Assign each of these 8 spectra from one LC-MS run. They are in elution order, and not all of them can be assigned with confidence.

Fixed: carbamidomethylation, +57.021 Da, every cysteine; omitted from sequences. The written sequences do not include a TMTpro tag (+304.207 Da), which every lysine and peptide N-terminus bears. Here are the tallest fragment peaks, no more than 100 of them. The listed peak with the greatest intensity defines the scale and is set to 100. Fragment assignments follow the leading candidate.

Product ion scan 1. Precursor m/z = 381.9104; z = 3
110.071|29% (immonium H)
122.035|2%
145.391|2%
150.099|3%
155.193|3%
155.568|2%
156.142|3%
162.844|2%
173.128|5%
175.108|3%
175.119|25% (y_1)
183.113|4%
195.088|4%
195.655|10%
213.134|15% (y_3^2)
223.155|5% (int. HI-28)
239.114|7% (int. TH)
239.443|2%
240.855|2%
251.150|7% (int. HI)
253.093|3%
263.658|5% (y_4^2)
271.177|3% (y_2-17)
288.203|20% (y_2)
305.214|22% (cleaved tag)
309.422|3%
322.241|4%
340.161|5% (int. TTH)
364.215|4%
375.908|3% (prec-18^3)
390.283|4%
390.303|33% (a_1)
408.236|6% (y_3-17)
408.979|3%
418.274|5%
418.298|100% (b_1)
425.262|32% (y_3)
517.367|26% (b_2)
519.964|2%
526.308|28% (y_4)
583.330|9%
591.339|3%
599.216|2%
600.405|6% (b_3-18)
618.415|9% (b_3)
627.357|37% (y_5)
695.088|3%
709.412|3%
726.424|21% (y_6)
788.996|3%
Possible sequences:
* IVTTHIR (very high, 99%)

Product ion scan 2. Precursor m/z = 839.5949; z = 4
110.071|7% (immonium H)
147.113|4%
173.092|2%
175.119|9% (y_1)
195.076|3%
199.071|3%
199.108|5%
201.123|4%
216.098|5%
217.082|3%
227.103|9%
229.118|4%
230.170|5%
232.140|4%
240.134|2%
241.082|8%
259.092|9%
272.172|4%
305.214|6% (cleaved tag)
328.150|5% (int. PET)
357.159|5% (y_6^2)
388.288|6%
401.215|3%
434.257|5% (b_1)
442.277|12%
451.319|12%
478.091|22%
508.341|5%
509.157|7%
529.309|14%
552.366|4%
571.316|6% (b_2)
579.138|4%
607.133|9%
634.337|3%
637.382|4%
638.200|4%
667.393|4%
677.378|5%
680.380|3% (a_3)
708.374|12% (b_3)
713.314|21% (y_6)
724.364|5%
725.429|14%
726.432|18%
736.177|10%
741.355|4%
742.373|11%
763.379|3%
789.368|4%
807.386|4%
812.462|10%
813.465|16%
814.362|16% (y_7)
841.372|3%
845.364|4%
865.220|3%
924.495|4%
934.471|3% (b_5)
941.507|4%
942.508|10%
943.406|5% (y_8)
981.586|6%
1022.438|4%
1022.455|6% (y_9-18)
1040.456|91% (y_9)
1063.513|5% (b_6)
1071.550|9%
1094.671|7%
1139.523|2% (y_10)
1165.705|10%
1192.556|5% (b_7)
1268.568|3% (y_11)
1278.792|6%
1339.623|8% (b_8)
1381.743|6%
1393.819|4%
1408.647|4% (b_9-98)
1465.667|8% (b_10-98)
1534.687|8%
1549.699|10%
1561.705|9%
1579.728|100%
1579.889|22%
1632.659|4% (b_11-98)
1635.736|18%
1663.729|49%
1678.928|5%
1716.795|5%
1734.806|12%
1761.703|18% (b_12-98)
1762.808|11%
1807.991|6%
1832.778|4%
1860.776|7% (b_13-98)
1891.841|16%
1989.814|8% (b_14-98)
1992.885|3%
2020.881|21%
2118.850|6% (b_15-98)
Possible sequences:
* EHHPEEEFS(+79.97)GS(+79.97)EVEEVPETPCGSHR (very high, 99%)

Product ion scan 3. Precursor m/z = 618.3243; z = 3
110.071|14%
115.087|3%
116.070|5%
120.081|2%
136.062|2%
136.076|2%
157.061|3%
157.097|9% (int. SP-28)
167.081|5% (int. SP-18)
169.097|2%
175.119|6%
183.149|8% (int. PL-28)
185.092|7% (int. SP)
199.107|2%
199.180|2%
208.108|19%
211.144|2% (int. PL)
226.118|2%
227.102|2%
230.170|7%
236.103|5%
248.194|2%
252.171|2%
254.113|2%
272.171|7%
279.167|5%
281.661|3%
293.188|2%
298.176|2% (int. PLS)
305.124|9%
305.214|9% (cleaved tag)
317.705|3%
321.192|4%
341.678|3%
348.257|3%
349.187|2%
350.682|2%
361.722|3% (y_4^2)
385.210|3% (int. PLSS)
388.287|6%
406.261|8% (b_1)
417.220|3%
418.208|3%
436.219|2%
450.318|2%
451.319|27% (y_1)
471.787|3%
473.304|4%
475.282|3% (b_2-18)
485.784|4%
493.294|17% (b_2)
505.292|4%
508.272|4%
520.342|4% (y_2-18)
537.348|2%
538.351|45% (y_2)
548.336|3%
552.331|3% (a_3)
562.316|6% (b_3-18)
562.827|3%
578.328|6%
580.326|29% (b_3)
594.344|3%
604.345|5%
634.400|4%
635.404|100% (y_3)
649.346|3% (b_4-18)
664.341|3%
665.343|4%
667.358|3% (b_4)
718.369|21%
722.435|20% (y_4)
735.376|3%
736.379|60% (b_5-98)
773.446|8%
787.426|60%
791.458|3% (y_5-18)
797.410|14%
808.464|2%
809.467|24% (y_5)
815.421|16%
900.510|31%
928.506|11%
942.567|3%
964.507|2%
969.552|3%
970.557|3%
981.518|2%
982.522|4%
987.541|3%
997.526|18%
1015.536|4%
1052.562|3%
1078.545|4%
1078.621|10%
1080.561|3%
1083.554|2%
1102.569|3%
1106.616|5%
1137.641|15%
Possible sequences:
* TSSSS(+79.97)PLSSPSK (very high, 98%)

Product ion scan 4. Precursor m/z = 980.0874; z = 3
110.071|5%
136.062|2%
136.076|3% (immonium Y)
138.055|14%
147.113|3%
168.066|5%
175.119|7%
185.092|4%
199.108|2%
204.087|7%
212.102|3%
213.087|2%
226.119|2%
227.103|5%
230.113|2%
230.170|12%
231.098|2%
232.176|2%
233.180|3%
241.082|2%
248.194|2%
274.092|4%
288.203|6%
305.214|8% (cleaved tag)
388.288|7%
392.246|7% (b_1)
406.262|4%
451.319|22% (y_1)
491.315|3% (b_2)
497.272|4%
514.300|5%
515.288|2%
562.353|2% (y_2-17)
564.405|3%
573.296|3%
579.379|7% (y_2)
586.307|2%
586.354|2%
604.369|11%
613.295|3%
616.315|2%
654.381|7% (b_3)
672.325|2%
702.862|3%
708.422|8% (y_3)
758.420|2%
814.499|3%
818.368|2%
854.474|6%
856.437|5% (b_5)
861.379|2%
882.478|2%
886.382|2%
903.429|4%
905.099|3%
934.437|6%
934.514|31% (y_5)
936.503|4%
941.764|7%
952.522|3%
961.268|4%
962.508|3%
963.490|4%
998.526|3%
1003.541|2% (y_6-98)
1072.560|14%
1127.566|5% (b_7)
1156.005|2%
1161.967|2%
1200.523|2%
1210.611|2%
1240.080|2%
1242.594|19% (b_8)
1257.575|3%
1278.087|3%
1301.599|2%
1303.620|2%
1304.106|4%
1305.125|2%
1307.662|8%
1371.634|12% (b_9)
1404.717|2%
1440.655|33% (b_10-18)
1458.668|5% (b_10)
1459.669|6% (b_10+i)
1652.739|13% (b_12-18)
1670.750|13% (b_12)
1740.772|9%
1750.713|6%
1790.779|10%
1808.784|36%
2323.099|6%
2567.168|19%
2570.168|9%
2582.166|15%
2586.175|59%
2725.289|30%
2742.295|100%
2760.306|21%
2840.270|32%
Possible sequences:
* SVYSDRDDESPDS(+79.97)S(+79.97)PEEQK (low, 60%)
* SVYSDRDDES(+79.97)PDSS(+79.97)PEEQK (very low, 35%)
The site of the modification is ambiguous.

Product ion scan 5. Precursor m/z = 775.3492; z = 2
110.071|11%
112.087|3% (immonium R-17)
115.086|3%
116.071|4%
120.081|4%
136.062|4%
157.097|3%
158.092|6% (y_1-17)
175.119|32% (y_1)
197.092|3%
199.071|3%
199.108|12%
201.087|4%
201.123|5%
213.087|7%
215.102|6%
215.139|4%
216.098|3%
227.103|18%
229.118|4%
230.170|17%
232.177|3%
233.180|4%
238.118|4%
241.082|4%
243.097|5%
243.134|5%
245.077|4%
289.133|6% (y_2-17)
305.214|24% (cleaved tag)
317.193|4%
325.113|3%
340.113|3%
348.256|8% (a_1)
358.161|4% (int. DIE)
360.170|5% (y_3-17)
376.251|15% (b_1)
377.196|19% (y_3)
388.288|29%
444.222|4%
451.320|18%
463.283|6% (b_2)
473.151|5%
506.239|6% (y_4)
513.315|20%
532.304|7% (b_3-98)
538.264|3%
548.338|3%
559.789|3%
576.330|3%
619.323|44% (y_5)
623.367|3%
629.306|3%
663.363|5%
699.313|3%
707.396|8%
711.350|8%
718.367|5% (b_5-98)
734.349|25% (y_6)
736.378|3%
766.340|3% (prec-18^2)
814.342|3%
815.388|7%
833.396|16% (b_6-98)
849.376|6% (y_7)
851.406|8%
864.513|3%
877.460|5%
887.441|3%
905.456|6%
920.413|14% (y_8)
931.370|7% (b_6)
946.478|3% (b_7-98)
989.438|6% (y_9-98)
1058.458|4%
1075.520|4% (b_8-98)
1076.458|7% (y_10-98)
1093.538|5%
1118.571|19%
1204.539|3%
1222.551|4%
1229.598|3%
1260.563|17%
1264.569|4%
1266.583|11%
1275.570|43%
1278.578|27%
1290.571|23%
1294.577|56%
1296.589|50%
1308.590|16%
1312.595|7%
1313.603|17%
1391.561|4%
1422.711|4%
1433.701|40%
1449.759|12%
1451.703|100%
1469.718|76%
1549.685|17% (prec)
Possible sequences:
* ASS(+79.97)ADDIEAMR (very high, 99%)

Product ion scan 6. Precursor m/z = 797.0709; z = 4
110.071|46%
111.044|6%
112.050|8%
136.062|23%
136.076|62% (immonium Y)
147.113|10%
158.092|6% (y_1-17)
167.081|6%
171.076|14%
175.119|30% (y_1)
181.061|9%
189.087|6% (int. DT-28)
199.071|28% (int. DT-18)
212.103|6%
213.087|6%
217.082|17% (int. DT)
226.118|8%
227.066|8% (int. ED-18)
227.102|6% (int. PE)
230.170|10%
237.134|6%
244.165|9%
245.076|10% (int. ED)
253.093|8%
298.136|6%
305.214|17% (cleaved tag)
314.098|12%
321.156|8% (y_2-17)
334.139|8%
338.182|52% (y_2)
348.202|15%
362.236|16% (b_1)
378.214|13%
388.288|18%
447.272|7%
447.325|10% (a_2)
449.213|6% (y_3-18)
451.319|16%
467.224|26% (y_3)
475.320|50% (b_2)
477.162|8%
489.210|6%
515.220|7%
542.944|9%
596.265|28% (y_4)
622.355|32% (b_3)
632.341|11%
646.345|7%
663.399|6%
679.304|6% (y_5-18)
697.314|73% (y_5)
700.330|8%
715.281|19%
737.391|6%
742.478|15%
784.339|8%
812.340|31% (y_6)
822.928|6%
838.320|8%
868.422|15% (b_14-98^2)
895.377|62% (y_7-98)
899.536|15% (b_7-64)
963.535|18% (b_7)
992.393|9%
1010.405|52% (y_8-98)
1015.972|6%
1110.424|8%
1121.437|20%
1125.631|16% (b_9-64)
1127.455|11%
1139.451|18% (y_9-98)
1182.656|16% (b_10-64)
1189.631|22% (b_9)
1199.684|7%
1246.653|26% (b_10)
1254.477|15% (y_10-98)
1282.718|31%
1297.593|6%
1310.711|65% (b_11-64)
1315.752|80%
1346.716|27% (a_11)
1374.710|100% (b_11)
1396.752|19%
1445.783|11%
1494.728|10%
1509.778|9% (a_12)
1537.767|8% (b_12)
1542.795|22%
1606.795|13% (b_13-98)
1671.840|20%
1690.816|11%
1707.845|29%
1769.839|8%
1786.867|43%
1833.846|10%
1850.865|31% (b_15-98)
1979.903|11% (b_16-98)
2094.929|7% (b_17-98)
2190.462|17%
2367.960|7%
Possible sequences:
* GLM(+15.99)AGGRPEGQYS(+79.97)EDEDT(+79.97)DTEEYR (very high, 99%)

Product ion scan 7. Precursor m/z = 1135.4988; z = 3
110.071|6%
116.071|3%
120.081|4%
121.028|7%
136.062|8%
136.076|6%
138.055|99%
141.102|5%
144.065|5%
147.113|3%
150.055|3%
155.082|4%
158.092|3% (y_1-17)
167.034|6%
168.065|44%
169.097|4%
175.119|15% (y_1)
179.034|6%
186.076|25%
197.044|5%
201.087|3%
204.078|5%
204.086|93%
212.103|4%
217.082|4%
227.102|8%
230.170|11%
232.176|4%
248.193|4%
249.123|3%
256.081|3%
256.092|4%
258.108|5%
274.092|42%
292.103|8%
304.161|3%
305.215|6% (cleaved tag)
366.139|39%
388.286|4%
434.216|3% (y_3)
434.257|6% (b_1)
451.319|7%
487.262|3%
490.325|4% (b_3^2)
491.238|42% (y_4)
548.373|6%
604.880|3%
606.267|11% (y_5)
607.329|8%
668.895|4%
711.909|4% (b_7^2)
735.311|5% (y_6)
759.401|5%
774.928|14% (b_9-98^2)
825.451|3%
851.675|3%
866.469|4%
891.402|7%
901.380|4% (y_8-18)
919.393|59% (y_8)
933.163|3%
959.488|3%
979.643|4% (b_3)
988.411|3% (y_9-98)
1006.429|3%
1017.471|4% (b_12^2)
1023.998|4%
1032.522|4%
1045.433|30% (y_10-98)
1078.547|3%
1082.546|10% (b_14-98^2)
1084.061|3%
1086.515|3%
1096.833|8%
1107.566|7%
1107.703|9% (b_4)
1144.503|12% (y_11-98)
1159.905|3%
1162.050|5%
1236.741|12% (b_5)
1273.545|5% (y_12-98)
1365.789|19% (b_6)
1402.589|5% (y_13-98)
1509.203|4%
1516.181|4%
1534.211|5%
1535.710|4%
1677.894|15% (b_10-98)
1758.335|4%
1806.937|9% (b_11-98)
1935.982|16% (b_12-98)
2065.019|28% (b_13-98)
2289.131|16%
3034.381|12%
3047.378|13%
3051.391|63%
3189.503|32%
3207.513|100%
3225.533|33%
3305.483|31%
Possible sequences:
* EKLQEEGGS(+79.97)EEEEVGS(+79.97)PSEDGMQR (very high, 99%)

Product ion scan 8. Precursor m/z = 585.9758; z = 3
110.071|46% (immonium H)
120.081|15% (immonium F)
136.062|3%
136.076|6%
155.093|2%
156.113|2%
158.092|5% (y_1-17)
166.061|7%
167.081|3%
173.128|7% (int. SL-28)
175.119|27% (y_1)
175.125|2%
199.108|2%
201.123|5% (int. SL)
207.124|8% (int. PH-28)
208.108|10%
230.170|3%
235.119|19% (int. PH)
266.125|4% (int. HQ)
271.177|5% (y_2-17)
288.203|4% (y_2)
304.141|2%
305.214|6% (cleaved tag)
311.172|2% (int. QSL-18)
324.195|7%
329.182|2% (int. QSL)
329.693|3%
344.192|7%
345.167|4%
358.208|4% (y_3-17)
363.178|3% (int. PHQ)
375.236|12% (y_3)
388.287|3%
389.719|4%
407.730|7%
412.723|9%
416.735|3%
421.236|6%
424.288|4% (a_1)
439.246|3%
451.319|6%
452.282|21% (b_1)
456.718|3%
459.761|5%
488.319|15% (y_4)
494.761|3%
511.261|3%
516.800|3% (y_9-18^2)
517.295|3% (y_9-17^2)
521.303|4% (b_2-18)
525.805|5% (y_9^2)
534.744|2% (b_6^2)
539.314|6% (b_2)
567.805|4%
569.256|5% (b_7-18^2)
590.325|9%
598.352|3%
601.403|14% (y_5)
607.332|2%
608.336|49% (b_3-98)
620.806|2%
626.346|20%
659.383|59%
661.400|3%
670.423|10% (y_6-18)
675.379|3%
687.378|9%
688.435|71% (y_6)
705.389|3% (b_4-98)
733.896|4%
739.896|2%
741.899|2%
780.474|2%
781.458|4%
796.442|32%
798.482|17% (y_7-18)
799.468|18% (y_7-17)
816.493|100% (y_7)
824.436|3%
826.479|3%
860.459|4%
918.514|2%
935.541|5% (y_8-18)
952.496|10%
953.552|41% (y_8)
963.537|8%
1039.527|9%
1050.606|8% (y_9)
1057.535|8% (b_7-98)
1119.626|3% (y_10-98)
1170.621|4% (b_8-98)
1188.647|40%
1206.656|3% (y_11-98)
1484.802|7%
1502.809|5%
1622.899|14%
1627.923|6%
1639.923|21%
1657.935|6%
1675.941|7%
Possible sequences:
* FSS(+79.97)PHQSLLSIR (very high, 99%)

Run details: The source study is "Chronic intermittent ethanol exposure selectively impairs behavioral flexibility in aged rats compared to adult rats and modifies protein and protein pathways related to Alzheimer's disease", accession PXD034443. The sample was taken from Rattus norvegicus. Recorded for this sample: material: hippocampus; time: young adult (8 weeks old at start); extract: phosphopeptide enrichment; tmt mix: ethanol gavage and water gavage rats; fraction: 3. The sample was digested using trypsin. The mass spectrometer was Q Exactive HF.